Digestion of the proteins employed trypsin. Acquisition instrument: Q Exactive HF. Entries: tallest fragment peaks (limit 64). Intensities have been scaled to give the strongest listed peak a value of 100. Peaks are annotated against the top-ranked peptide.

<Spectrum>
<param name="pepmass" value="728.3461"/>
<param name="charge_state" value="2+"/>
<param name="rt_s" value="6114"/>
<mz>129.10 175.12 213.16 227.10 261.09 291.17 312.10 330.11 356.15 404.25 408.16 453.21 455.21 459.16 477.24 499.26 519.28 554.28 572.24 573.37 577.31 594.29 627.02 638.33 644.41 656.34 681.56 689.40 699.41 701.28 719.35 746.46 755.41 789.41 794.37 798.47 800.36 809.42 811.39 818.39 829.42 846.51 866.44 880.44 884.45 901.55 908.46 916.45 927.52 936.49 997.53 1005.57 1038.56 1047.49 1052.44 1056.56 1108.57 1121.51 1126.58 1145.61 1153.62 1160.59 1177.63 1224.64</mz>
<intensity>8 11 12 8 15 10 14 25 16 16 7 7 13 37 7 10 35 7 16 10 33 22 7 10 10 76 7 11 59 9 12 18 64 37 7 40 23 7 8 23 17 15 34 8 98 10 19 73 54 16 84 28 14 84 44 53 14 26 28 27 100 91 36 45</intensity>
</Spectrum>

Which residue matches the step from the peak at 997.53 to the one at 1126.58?
Measured gap 129.05 versus residue mass 129.04: a match to glutamate (E).

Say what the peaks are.
291.17: y3 +SGK
404.25: y4 +L
519.28: y5 +D
656.34: y6 +H
755.41: y7 +V
884.45: y8 +E
997.53: y9 +L
1126.58: y10 +E
330.11: b3 +(pyro)-QSM
459.16: b4 +E
572.24: b5 +L
701.28: b6 +E
800.36: b7 +V
1052.44: b9 +HD
129.10: y1-H2O
638.33: y6-H2O
866.44: y8-H2O
1108.57: y10-H2O
312.10: b3-H2O
453.21: internal-HDLS

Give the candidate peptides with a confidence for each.
(pyro)-QSMELEVHDLSGK (0.99)

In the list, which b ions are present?
b3, b4, b5, b6, b7 and b9.

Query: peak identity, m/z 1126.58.
m/z: 1126.58 | Ion: y10 | Description: the last 10 residues (ELEVHDLSGK), charge 1+

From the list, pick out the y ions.
y3, y4, y5, y6, y7, y8, y9 and y10.

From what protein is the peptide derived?
Calcyclin binding protein, putative (BN1205_107240, B9PZD2, Toxoplasma gondii), residues 142 to 154.